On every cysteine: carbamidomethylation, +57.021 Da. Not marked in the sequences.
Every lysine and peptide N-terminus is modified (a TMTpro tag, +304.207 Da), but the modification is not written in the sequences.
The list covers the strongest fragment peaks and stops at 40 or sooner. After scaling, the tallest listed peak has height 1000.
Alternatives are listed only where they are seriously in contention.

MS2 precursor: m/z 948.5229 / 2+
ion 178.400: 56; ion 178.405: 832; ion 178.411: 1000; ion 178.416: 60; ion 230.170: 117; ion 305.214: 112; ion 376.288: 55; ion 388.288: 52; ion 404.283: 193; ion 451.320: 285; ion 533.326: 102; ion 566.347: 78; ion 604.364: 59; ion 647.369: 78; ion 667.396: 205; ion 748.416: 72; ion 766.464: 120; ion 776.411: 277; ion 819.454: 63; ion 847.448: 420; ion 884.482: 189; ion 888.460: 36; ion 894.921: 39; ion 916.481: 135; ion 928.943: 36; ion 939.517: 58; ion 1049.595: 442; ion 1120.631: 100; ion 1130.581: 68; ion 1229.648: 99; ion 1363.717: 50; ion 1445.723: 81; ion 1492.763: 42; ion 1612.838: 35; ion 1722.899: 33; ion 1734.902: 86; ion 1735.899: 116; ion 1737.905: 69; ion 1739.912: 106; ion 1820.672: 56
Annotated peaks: intact tag = 305.214, a1 = 376.288, b1 = 404.283, y1 = 451.320, b2 = 533.326, y2 = 566.347, b3 = 647.369, y3 = 667.396, a4 = 748.416, y4 = 766.464, b4 = 776.411, a5 = 819.454, b5 = 847.448, prec-H2O++ = 939.517, y6 = 1049.595, y7 = 1120.631, b7 = 1130.581, b8 = 1229.648, y9 = 1363.717, b10 = 1445.723, y10 = 1492.763
Matches: {"VENEAPWVTDK": "secure"}
PTMs: only the fixed ones; Chemical formula: C73[13C]14H136N16[15N]4O26; Precursor mass error: +1.4 ppm; Backbone bonds with an ion: 9 of 10; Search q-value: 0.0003; Protein match: ATP-binding cassette sub-family C member 2 (ABCC2, Q92887); Location: 1278-1288

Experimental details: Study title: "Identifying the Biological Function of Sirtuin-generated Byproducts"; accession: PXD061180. The sample material stems from Homo sapiens. Sample details: strain: HCT116; material: cell lysate; extract: soluble fraction after 48-58 °C heat gradient; multiplexed treatments: water control, O-acetyl-ADP-ribose, ADP-ribose, nicotinamide, NAD, AMP (1 mM each). Digestion of the proteins employed trypsin. Instrument = Orbitrap Fusion Lumos; fragmentation = HCD.